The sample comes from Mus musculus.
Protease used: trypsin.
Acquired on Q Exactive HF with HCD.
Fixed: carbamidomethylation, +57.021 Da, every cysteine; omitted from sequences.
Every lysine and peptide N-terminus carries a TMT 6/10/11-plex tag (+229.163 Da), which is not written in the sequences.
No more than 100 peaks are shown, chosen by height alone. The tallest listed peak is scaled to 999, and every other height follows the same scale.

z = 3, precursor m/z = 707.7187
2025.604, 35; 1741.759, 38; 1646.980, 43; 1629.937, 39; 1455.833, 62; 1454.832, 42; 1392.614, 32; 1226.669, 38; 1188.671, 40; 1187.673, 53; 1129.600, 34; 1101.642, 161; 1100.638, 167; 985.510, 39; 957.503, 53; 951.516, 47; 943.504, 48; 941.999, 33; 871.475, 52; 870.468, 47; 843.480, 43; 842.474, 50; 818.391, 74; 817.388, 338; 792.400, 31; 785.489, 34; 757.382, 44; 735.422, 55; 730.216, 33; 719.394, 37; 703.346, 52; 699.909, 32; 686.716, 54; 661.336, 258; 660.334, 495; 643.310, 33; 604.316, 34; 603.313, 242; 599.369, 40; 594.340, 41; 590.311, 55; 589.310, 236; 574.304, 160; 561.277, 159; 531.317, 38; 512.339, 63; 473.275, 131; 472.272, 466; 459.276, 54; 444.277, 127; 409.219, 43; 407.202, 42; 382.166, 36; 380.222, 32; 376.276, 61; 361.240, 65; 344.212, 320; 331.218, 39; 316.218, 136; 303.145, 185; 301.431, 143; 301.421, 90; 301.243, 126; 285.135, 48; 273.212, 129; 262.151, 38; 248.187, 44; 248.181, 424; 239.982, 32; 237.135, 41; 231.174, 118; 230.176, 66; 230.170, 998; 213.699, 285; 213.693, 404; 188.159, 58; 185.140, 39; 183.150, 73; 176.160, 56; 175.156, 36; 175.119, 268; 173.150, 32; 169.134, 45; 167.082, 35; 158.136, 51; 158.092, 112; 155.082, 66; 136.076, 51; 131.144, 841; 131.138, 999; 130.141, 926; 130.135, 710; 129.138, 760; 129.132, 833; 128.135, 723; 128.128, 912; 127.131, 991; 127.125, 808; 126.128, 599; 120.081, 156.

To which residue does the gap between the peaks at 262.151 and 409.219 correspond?
The difference is 147.068, which corresponds to phenylalanine (F), residue mass 147.068.

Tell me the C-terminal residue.
Arginine, i.e. R.

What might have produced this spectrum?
{"NQMGPISPGKPM(ox)FSR": 0.99}

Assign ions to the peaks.
131.14 (tag reporter) | 230.17 (intact tag) | 127.13 (tag reporter) | 130.14 (tag reporter) | 128.13 (tag reporter) | 131.14 (tag reporter) | 129.13 (tag reporter) | 127.13 (tag reporter) | 129.14 (tag reporter) | 128.14 (tag reporter) | 130.14 (tag reporter) | 126.13 (tag reporter) | 660.33 (b_4) | 472.27 (b_2) | 344.21 (b_1) | 175.12 (y_1) | 661.34 (b_4 13C) | 603.31 (b_3) | 589.31 (y_5-CH4SO) | 1100.64 (y_8-CH4SO) | 1101.64 (y_8-CH4SO 13C) | 574.30 (y_8-NH3²⁺) | 120.08 (immonium F) | 316.22 (a_1) | 473.28 (b_2 13C) | 444.28 (a_2) | 231.17 (intact tag 13C) | 158.09 (y_1-NH3) | 512.34 (internal PGK) | 1455.83 (y_12-CH4SO 13C) | 590.31 (y_5-CH4SO 13C) | 957.50 (b_7) | 1187.67 (y_9-CH4SO) | 871.48 (b_6 13C) | 842.47 (a_6) | 870.47 (b_6) | 757.38 (b_5) | 843.48 (a_6 13C) | 409.22 (y_3) | 1454.83 (y_12-CH4SO) | 599.37 (internal SPGK) | 1188.67 (y_9-CH4SO 13C) | 262.15 (y_2) | 604.32 (b_3 13C) | 643.31 (b_4-NH3)